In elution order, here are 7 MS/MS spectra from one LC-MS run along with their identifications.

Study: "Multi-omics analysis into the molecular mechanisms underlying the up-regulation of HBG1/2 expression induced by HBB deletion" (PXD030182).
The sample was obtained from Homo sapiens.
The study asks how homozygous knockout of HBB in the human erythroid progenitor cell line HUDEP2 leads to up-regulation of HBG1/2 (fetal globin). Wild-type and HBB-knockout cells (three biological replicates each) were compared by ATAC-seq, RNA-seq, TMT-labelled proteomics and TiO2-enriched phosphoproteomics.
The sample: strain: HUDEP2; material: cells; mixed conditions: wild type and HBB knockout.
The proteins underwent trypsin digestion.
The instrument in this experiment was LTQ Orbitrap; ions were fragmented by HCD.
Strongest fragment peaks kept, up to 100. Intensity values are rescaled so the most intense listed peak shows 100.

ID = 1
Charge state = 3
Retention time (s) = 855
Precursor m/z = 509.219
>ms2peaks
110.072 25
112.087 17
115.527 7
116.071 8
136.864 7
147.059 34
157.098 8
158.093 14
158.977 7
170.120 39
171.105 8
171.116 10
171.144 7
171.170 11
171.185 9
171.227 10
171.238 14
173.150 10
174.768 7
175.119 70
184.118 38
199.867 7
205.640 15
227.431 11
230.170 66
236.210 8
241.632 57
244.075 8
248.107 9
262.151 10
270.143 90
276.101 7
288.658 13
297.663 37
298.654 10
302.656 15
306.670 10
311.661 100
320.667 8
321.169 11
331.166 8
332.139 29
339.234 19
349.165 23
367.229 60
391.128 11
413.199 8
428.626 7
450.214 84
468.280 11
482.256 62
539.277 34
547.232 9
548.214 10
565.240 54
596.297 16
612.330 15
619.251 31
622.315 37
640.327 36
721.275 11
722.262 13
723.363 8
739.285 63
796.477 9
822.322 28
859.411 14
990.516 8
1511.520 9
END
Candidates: {"[+229.1629]-HDGTM[+15.9949]C[+71.0371]DTC[+71.0371]R": 0.90}
Protein: E3 ubiquitin-protein ligase MIB1 (MIB1, Q86YT6)
Labelled peaks: immonium H 110.07 | immonium R-NH3 112.09 | y1-NH3 158.09 | y1 175.12 | b1++ 184.12 | cleaved tag 230.17 | b2++ 241.63 | internal TC[+71.0371]-CO 248.11 | b3++ 270.14 | internal TC[+71.0371] 276.10 | b4-H2O++ 311.66 | b4++ 320.67 | y2-NH3 332.14 | a1 339.23 | y2 349.17 | b1 367.23 | internal C[+71.0371]DT 391.13 | y3 450.21 | b2 482.26 | b3 539.28 | y4-H2O 547.23 | y4-NH3 548.21 | y4 565.24 | a4 612.33 | b4-H2O 622.32 | b4 640.33 | y5-H2O 721.28 | y5-NH3 722.26 | b5-CH4SO 723.36 | y5 739.29 | y6-CH4SO 822.32

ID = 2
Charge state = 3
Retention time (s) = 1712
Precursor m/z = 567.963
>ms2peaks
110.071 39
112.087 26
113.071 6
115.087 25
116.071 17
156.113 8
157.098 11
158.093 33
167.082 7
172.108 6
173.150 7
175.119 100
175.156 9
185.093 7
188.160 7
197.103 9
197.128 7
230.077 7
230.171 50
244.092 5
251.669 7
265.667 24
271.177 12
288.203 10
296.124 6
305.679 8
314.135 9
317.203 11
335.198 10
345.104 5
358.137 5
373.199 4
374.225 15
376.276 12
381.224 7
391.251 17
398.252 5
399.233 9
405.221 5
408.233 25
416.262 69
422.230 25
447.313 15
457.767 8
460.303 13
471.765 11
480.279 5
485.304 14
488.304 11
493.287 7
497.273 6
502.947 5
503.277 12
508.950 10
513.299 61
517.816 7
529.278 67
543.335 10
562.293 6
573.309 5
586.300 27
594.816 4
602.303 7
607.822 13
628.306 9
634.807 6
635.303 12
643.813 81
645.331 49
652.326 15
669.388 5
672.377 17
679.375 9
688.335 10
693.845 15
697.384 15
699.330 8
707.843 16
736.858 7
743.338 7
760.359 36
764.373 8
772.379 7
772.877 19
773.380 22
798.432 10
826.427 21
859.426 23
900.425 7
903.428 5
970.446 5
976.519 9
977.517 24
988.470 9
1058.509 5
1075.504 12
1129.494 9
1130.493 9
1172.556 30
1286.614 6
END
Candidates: {"[TMT6plex]-SGRPSEVDNDQLR": 0.99}
Modified residues: a TMT 6/10/11-plex tag on the N-terminus | Calculated mass: 1700.8645 Da | Matched intensity: 62% | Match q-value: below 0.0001 | Protein: Histone-lysine N-methyltransferase SETMAR (SETMAR, Q53H47)
Labelled peaks: immonium R-NH3 112.09 | internal PS-CO 157.10 | y1-NH3 158.09 | internal PS-H2O 167.08 | y1 175.12 | internal PS 185.09 | internal DN 230.08 | cleaved tag 230.17 | internal DQ 244.09 | b3++ 265.67 | y2-NH3 271.18 | y2 288.20 | internal PSE-H2O 296.12 | b4-NH3++ 305.68 | internal PSE 314.14 | b1 317.20 | internal DND 345.10 | internal NDQ 358.14 | b2 374.23 | y3-H2O 398.25 | y3-NH3 399.23 | y3 416.26 | b6++ 422.23 | b7++ 471.77 | b3-NH3 513.30 | b8++ 529.28 | precursor-NH3+++ 562.29 | b9++ 586.30 | y5-NH3 628.31 | b10-H2O++ 634.81 | b10-NH3++ 635.30 | b10++ 643.81 | y5 645.33 | b5-NH3 697.38 | b11-NH3++ 699.33 | b11++ 707.84 | y6-NH3 743.34 | y6 760.36 | b6-NH3 826.43 | y7 859.43 | y8 988.47 | y9 1075.50 | y10 1172.56 | b10 1286.61

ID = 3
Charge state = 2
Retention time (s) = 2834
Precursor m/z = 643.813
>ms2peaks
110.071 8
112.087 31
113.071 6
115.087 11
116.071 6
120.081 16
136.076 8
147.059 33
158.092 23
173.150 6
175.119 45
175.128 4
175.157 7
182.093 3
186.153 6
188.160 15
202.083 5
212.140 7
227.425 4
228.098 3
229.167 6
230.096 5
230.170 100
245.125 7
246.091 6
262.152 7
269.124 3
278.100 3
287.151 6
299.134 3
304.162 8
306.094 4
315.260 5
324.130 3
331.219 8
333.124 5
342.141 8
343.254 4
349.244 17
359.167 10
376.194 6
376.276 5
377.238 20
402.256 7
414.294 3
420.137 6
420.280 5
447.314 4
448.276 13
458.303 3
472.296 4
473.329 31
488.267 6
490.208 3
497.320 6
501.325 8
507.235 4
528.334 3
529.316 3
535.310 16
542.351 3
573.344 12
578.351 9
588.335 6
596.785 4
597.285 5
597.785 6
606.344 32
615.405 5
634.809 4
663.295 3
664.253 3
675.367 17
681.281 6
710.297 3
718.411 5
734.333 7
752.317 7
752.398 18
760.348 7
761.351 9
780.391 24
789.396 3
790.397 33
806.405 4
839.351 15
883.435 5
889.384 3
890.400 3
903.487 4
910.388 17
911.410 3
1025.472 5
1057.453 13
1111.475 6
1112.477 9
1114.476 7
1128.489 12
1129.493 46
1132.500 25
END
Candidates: {"[+229.1629]-FASAC[+71.0371]MNSR": 0.90}
Labelled peaks: immonium R-NH3 112.09 | immonium F 120.08 | y1-NH3 158.09 | y1 175.12 | cleaved tag 230.17 | y2-NH3 245.13 | y2 262.15 | internal SAC[+71.0371] 333.12 | a1 349.24 | y3-NH3 359.17 | y3 376.19 | b1 377.24 | internal C[+71.0371]MN 420.14 | a2 420.28 | b2 448.28 | y4-NH3 490.21 | y4 507.24 | b3 535.31 | a4 578.35 | b4-H2O 588.34 | b4 606.34 | precursor-H2O++ 634.81 | y5-NH3 664.25 | y5 681.28 | y6 752.32 | a5 752.40 | b5 780.39 | y7 839.35 | y8 910.39 | b7 1025.47

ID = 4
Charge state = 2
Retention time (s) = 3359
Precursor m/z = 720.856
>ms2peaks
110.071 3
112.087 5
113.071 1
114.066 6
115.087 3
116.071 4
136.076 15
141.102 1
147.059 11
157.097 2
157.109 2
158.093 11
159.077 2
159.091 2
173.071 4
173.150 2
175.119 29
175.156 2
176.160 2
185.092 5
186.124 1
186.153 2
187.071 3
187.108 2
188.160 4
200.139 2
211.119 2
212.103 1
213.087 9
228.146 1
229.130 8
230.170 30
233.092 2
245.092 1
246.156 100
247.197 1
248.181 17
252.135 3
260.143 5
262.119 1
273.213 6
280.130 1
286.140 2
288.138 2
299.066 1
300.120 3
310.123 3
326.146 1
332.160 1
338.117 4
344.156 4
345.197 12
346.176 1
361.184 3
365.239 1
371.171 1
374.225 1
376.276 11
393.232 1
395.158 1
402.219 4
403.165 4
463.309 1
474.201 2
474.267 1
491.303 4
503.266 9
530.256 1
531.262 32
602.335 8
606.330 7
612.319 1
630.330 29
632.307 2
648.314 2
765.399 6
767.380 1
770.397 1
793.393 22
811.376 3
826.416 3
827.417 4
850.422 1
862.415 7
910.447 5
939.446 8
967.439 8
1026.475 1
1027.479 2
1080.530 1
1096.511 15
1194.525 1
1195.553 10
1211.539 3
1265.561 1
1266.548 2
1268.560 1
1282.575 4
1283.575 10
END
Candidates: {"[+229.1629]-DGEVYC[+71.0371]IDAR": 0.90}
Labelled peaks: immonium R-NH3 112.09 | immonium Y 136.08 | y1-H2O 157.11 | y1-NH3 158.09 | internal GE-CO 159.08 | y1 175.12 | internal GE 187.07 | y2-H2O 228.15 | y2-NH3 229.13 | cleaved tag 230.17 | y2 246.16 | internal C[+71.0371]I-CO 260.14 | internal GEV 286.14 | internal C[+71.0371]I 288.14 | internal YC[+71.0371]-CO 310.12 | internal YC[+71.0371] 338.12 | y3-NH3 344.16 | b1 345.20 | y3 361.18 | a2 374.23 | b2 402.22 | internal C[+71.0371]ID 403.17 | internal C[+71.0371]IDA 474.20 | y4 474.27 | a3 503.27 | b3 531.26 | a4 602.34 | b4-H2O 612.32 | b4 630.33 | y5 648.31 | a5 765.40 | b5 793.39 | y6 811.38 | y7 910.45 | a6 939.45 | b6 967.44 | b7 1080.53 | y9 1096.51 | b8 1195.55

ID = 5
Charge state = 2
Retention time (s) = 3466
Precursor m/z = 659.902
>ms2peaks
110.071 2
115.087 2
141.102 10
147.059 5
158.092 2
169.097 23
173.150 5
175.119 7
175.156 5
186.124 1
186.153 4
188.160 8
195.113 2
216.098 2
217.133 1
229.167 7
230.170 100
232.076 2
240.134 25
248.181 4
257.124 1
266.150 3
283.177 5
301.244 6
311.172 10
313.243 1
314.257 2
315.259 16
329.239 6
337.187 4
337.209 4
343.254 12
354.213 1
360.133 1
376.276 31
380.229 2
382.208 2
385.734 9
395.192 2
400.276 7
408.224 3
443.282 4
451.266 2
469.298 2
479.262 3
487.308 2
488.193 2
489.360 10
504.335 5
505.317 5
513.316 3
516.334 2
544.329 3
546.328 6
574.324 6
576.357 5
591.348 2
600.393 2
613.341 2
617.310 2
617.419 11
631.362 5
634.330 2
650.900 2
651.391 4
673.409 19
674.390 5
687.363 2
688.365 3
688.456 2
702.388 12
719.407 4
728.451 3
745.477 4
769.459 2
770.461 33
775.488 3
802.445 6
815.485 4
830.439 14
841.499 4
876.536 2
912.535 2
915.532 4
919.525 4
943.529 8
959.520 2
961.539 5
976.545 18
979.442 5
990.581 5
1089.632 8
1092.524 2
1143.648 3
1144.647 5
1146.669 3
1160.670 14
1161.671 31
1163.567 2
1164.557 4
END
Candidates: {"[+229.1629]-IGC[+71.0371]QQLK[+229.1629]": 0.90}
Labelled peaks: cleaved tag 230.17 | a1 315.26 | b1 343.25 | internal GC[+71.0371]Q 360.13 | y1 376.28 | b2 400.28 | internal GC[+71.0371]QQ 488.19 | y2 489.36 | a3 546.33 | b3 574.32 | y3-NH3 600.39 | y3 617.42 | precursor-H2O++ 650.90 | precursor-NH3++ 651.39 | a4 674.39 | b4 702.39 | y4-NH3 728.45 | y4 745.48 | a5 802.45 | b5 830.44 | a6 915.53 | y5 919.53 | b6 943.53 | y6-NH3 959.52 | y6 976.55

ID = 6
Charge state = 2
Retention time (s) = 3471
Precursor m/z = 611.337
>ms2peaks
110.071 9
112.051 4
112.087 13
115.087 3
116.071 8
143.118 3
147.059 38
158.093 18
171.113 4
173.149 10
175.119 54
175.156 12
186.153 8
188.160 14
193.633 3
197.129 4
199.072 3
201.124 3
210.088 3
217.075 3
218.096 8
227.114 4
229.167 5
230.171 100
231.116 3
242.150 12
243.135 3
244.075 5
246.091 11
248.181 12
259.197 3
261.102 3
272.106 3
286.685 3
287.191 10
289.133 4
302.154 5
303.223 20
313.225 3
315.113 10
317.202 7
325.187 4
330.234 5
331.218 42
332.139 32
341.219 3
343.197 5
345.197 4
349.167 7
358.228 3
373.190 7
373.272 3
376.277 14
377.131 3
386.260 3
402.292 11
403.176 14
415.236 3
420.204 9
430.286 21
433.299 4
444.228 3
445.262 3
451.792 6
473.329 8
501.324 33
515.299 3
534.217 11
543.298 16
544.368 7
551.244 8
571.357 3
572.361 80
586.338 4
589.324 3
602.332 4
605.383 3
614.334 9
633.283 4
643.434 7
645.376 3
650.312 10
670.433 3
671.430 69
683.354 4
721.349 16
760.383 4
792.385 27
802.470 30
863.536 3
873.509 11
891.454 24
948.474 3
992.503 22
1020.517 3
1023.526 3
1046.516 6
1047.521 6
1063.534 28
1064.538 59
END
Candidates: {"[+229.1629]-TVAAVMAC[+71.0371]R": 0.90}
Protein: ER membrane protein complex subunit 1 (EMC1, Q8N766)
Labelled peaks: immonium R-NH3 112.09 | internal VA-CO 143.12 | y1-NH3 158.09 | internal VA 171.11 | y1 175.12 | internal AC[+71.0371]-CO 218.10 | cleaved tag 230.17 | internal VM 231.12 | internal VAA 242.15 | internal AC[+71.0371] 246.09 | internal AVM 302.15 | a1 303.22 | b1 331.22 | y2-NH3 332.14 | internal VAAV 341.22 | y2 349.17 | internal AAVM 373.19 | internal MAC[+71.0371] 377.13 | a2 402.29 | y3-NH3 403.18 | y3 420.20 | b2 430.29 | a3 473.33 | b3 501.32 | y4-NH3 534.22 | a4 544.37 | y4 551.24 | b4 572.36 | precursor-H2O++ 602.33 | y5-NH3 633.28 | a5 643.43 | y5 650.31 | b5 671.43 | y6 721.35 | y7 792.39 | b6 802.47 | b7 873.51 | y8 891.45

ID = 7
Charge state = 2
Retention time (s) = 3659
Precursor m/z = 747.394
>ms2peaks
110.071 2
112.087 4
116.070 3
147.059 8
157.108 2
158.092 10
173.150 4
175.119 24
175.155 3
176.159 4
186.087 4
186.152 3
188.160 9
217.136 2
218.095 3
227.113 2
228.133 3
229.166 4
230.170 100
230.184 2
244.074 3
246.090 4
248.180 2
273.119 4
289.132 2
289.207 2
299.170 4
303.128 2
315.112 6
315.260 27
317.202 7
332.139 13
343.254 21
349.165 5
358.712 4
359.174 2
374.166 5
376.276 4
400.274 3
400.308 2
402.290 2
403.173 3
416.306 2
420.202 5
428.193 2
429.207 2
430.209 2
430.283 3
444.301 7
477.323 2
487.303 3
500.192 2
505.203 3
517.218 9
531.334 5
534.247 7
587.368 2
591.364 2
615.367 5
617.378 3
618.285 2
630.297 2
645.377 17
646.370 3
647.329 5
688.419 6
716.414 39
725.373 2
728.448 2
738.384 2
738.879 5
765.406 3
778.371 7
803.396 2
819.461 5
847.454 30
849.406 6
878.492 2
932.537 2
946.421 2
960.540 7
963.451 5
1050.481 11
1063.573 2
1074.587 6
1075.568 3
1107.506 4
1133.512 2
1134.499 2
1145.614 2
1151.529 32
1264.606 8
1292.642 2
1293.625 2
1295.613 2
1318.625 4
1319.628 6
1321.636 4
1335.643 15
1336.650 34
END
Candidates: {"[+229.1629]-ITSNAMINAC[+71.0371]R": 0.90}
Labelled peaks: immonium R-NH3 112.09 | y1-H2O 157.11 | y1-NH3 158.09 | y1 175.12 | internal NA 186.09 | internal AC[+71.0371]-CO 218.10 | internal IN 228.13 | cleaved tag 230.17 | internal AC[+71.0371] 246.09 | internal SNA 273.12 | internal INA 299.17 | internal TSN 303.13 | a1 315.26 | y2-NH3 332.14 | b1 343.25 | y2 349.17 | internal MIN 359.17 | internal TSNA 374.17 | y3-NH3 403.17 | a2 416.31 | y3 420.20 | internal NAMI 430.21 | b2 444.30 | y4-NH3 517.22 | b3 531.33 | y4 534.25 | a4 617.38 | y5-NH3 630.30 | b4 645.38 | y5 647.33 | a5 688.42 | b5 716.41 | precursor-H2O++ 738.38 | precursor-NH3++ 738.88 | y6 778.37 | a6 819.46 | b6 847.45 | y7 849.41 | a7 932.54 | y8-NH3 946.42 | b7 960.54 | y8 963.45 | y9 1050.48 | b8 1074.59 | y10-H2O 1133.51 | y10-NH3 1134.50 | b9 1145.61 | y10 1151.53